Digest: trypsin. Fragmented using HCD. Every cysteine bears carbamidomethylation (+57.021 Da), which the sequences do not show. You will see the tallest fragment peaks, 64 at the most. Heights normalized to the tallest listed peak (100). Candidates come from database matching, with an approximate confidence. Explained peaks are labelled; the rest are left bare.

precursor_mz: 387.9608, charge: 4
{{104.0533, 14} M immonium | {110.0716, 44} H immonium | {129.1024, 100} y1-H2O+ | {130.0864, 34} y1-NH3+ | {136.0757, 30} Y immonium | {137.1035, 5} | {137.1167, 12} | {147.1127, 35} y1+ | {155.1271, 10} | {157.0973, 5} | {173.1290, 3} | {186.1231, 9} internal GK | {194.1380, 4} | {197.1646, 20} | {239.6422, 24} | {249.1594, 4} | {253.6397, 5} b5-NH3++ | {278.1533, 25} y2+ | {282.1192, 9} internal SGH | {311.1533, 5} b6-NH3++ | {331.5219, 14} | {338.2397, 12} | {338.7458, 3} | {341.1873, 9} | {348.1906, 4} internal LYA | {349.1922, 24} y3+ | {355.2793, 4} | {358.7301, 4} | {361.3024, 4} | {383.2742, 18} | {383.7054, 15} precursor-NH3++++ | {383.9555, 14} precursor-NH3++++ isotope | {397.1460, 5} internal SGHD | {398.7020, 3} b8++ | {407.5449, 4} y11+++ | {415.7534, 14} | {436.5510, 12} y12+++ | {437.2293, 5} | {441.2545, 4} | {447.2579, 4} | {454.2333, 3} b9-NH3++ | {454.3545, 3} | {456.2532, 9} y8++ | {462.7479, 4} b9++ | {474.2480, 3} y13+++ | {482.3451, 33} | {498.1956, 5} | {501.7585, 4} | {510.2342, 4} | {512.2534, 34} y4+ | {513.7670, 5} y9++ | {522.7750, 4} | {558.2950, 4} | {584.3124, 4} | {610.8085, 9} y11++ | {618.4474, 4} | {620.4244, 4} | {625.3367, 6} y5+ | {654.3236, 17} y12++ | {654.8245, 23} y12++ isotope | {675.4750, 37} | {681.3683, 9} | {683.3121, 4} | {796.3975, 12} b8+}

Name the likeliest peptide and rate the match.
KISGHDTGKLYAMK
Confidence: very strong
Could also be: none in contention